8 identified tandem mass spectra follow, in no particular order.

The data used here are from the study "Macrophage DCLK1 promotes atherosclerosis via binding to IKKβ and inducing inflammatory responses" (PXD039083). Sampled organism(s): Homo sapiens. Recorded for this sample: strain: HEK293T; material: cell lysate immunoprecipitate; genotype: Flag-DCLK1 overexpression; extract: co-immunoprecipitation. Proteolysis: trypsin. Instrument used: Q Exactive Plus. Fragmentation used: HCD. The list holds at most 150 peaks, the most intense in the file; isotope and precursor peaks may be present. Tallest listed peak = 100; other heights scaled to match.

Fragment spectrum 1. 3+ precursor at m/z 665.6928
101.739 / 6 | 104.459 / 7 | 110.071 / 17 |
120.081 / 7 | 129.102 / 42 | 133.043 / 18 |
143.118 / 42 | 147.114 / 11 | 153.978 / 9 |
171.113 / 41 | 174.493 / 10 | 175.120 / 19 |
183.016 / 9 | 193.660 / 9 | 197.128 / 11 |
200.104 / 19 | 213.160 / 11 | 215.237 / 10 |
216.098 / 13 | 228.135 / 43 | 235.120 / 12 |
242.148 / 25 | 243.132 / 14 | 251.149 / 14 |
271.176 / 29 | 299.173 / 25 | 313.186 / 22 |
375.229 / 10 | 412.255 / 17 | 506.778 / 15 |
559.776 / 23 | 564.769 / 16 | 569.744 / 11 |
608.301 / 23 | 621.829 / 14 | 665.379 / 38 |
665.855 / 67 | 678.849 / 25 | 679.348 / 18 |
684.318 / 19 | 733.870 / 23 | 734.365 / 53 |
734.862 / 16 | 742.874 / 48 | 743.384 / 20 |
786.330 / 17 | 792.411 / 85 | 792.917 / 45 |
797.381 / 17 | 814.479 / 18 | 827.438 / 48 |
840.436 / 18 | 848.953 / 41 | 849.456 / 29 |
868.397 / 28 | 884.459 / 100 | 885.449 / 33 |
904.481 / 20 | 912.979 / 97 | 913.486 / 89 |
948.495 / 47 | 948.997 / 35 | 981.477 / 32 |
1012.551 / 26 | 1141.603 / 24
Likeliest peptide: VAGALVQNTEKGPNAEQLR
Posterior probability: 99%
Not ruled out: none found
Mods: none | Formula: C84H143N27O29 | Precursor mass error: +1.0 ppm | Backbone bonds with an ion: 13 of 18 | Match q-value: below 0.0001
Peak assignments:
175.120 y1
827.438 y7
884.459 y8
1012.551 y9
506.778 y9²⁺
1141.603 y10
621.829 y11²⁺
678.849 y12²⁺
742.874 y13²⁺
792.411 y14²⁺
848.953 y15²⁺
912.979 y17²⁺
948.495 y18²⁺
171.113 b2
228.135 b3
299.173 b4
412.255 b5
271.176 y2-NH3
733.870 y13-H2O²⁺
734.365 y13-NH3²⁺
840.436 y15-NH3²⁺
904.481 y17-NH3²⁺
143.118 a2
200.104 internal AGA
213.160 internal LV
216.098 internal NT
242.148 internal QL
313.186 internal AGAL
679.348 y12²⁺+i
734.862 y13-NH3²⁺+i
792.917 y14²⁺+i
849.456 y15²⁺+i
913.486 y17²⁺+i
948.997 y18²⁺+i

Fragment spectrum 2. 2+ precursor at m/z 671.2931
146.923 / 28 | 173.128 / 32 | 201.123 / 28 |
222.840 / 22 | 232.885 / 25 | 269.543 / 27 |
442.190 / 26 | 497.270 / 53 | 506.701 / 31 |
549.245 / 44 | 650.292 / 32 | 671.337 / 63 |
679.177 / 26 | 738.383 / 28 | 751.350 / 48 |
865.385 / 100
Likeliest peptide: LDTM[Oxidation]NTTC[Carbamidomethyl]VDR
Posterior probability: 90%
Not ruled out: none found
Mods: oxidation on M4 and carbamidomethylation on C8 | Formula: C51H88N16O22S2 | Precursor mass error: +1.2 ppm | Backbone bonds with an ion: 4 of 10 | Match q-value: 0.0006
Peak assignments:
549.245 y4
650.292 y5
751.350 y6
865.385 y7
201.123 a2

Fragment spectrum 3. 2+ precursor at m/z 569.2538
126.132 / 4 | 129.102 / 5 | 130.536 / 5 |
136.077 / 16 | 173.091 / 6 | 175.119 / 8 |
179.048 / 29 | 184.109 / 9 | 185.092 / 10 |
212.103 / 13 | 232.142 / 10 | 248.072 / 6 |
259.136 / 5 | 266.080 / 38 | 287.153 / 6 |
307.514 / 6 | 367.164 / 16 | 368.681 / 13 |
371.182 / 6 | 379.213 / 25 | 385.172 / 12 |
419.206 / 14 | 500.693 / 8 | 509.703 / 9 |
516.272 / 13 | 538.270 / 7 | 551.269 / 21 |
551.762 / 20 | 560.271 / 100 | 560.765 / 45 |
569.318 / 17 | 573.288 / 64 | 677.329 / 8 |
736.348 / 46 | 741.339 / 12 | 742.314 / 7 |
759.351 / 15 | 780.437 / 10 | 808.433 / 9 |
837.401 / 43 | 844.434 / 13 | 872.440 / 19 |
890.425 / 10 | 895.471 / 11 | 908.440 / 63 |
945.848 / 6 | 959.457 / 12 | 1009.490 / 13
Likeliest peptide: M[Oxidation]RPGEATLSC[Carbamidomethyl]
Posterior probability: 90%
Not ruled out: none found
Mods: oxidation on M1 and carbamidomethylation on C10 | Formula: C44H76N14O17S2 | Precursor mass error: -2.1 ppm | Backbone bonds with an ion: 3 of 9 | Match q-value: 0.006
Peak assignments:
179.048 y1
266.080 y2
759.351 b7
872.440 b8
959.457 b9
248.072 y2-H2O
741.339 b7-H2O
742.314 b7-NH3
808.433 b8-CH4SO
844.434 a8

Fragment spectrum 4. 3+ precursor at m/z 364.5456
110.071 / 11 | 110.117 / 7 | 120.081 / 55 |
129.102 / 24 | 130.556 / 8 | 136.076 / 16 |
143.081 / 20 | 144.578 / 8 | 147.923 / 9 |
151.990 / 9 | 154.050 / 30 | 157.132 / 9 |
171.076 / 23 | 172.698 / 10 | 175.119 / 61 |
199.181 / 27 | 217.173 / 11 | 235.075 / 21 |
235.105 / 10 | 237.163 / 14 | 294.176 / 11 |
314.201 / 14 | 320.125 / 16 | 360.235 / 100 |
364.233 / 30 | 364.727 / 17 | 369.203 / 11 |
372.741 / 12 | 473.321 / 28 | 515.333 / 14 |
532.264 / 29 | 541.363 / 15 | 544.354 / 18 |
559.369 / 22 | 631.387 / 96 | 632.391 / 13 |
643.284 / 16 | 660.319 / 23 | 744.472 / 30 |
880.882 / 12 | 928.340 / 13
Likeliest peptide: SM[Oxidation]LLSAIGKR
Posterior probability: 99%
Not ruled out: none found
Mods: oxidation on M2 | Formula: C46H86N14O14S | Precursor mass error: -1.7 ppm | Backbone bonds with an ion: 7 of 9 | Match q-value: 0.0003
Peak assignments:
175.119 y1
360.235 y3
473.321 y4
237.163 y4²⁺
544.354 y5
631.387 y6
744.472 y7
372.741 y7²⁺
235.075 b2
171.076 b2-CH4SO
632.391 y6+i

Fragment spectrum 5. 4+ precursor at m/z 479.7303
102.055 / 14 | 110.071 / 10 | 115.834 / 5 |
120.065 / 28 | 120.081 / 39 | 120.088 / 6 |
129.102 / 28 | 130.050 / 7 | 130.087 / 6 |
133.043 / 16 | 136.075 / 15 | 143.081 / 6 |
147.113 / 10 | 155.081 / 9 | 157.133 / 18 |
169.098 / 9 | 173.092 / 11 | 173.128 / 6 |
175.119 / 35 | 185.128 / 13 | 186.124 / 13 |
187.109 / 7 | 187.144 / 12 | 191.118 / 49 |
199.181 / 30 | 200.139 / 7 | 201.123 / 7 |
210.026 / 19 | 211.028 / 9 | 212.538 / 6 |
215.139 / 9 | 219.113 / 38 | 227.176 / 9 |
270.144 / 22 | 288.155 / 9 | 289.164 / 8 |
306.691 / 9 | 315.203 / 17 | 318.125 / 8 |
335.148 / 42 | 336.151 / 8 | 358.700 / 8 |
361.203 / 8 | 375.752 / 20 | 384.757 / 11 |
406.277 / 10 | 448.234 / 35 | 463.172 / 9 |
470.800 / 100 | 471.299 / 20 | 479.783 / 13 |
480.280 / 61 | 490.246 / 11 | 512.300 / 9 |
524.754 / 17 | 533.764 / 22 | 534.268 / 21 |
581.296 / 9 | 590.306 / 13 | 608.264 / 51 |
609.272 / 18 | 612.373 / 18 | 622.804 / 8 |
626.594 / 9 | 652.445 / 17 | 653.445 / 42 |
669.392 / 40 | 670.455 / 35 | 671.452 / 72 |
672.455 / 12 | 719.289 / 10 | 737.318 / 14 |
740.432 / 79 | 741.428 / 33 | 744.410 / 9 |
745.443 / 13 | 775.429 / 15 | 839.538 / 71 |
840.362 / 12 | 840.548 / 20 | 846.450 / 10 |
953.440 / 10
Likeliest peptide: LLKNHDEESLEC[Carbamidomethyl]LC[Carbamidomethyl]R
Posterior probability: 99%
Not ruled out: none found
Mods: carbamidomethylation on C12 and carbamidomethylation on C14 | Formula: C78H130N24O28S2 | Precursor mass error: -0.4 ppm | Backbone bonds with an ion: 9 of 14 | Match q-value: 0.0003
Peak assignments:
175.119 y1
335.148 y2
448.234 y3
608.264 y4
227.176 b2
361.203 b6²⁺
490.246 b8²⁺
533.764 b9²⁺
590.306 b10²⁺
318.125 y2-NH3
719.289 y5-H2O
524.754 b9-H2O²⁺
581.296 b10-H2O²⁺
199.181 a2
102.055 imm E
110.071 imm H
133.043 imm C(cam)
336.151 y2+i
534.268 b9²⁺+i
609.272 y4+i

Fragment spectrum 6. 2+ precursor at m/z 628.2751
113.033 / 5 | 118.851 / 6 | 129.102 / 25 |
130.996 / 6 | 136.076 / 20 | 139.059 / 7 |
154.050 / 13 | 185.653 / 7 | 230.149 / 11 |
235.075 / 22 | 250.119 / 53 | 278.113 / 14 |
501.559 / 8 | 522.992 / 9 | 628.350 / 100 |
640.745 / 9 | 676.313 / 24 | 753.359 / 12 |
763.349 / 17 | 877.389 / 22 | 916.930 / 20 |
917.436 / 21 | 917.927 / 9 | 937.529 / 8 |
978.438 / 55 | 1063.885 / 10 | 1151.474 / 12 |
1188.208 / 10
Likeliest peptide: NYTNSPEESSK
Posterior probability: 90%
Not ruled out: none found
Mods: none | Formula: C51H78N14O23 | Precursor mass error: -0.6 ppm | Backbone bonds with an ion: 4 of 10 | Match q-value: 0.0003
Peak assignments:
676.313 y6
763.349 y7
877.389 y8
978.438 y9
278.113 b2
129.102 y1-H2O
250.119 a2
136.076 imm Y

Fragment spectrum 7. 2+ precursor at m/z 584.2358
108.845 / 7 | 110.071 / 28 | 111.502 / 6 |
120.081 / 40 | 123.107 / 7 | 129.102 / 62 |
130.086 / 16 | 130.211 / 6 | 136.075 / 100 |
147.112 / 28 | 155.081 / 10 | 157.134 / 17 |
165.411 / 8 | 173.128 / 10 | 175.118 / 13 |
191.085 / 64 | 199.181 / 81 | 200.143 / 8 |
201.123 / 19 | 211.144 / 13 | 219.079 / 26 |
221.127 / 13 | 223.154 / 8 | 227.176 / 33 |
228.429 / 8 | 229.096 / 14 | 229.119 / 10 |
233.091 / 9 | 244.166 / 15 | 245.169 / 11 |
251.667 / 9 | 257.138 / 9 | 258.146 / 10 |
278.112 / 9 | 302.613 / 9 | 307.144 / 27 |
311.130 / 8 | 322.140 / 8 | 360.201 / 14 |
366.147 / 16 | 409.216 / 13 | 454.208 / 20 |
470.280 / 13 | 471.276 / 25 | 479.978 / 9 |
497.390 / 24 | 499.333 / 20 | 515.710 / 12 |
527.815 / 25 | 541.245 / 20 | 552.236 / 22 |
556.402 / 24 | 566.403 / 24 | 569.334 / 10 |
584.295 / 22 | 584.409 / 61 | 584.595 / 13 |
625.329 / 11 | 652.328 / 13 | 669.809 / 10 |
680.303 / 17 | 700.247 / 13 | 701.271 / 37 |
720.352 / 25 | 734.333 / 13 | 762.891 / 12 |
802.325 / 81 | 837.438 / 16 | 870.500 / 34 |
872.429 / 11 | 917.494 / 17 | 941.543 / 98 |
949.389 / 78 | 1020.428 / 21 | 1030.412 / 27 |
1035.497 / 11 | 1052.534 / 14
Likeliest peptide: M[Oxidation]AFTC[Carbamidomethyl]SFC[Carbamidomethyl]K
Posterior probability: 99%
Not ruled out: none found
Mods: oxidation on M1, carbamidomethylation on C5 and carbamidomethylation on C8 | Formula: C49H74N12O15S3 | Precursor mass error: +1.0 ppm | Backbone bonds with an ion: 8 of 8 | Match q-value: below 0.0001
Peak assignments:
147.112 y1
307.144 y2
454.208 y3
541.245 y4
701.271 y5
802.325 y6
949.389 y7
1020.428 y8
219.079 b2
366.147 b3
129.102 y1-H2O
130.086 y1-NH3
155.081 b2-CH4SO
191.085 a2
552.236 prec-CH4SO²⁺
120.081 imm F

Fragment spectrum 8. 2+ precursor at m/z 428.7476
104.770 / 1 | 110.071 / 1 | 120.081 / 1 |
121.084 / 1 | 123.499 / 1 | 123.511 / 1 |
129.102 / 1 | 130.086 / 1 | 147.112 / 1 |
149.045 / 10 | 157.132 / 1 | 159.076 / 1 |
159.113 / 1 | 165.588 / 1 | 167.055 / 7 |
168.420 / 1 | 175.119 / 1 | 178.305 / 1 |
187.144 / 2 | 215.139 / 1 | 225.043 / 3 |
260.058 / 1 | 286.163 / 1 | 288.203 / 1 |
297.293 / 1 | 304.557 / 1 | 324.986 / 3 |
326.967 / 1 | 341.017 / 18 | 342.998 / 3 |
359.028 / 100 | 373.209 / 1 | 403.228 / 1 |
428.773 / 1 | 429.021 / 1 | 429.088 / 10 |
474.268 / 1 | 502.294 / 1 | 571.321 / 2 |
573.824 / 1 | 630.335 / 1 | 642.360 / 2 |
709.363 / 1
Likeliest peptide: TLAPAVER
Posterior probability: 90%
Not ruled out: none found
Mods: none | Formula: C37H65N11O12 | Precursor mass error: -0.9 ppm | Backbone bonds with an ion: 5 of 7 | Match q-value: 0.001
Peak assignments:
175.119 y1
403.228 y3
474.268 y4
571.321 y5
286.163 y5²⁺
642.360 y6
215.139 b2
187.144 a2